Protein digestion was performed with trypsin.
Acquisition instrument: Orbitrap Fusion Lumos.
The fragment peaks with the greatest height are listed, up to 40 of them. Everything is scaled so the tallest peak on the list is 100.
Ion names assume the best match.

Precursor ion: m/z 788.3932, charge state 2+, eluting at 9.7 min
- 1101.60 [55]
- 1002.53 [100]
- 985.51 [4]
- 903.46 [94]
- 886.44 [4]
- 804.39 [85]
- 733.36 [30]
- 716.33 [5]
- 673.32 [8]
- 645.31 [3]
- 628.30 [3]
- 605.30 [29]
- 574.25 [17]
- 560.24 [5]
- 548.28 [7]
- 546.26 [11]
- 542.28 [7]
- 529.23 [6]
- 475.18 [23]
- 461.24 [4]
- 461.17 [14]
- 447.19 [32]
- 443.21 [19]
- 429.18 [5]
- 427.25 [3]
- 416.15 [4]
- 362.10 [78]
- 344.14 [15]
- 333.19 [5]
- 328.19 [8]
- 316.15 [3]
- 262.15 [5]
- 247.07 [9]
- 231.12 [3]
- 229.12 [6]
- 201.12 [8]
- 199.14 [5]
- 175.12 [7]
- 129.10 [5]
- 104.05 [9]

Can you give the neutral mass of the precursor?
Evaluating 2 × (m/z − 1.00728) gives 1574.772 Da.

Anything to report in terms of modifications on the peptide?
No reportable modification.

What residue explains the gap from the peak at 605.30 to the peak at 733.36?
The match is glutamine (Q): gap 128.06, residue mass 128.06.

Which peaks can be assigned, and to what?
175.12 (y1 +R), 262.15 (y2 +S), 333.19 (y3 +A), 461.24 (y4 +Q), 548.28 (y5 +S), 605.30 (y6 +G), 733.36 (y7 +Q), 804.39 (y8 +A), 903.46 (y9 +V), 1002.53 (y10 +V), 1101.60 (y11 +V), 247.07 (b2 +MD), 362.10 (b3 +D), 475.18 (b4 +I), 574.25 (b5 +V), 673.32 (b6 +V), 716.33 (y7-NH3), 886.44 (y9-NH3), 985.51 (y10-NH3), 447.19 (a4), 546.26 (a5), 199.14 (internal VV), 201.12 (internal DI-CO), 229.12 (internal DI), 328.19 (internal DIV), 344.14 (internal DDI), 427.25 (internal DIVV), 443.21 (internal DDIV), 104.05 (immonium M)

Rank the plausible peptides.
MDDIVVVAQGSQASR - very strong, 99%

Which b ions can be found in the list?
b2, b3, b4, b5 and b6.

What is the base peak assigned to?
m/z 1002.53 represents y10, namely the last 10 residues (VVAQGSQASR), charge 1+.

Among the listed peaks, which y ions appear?
y1, y2, y3, y4, y5, y6, y7, y8, y9, y10 and y11.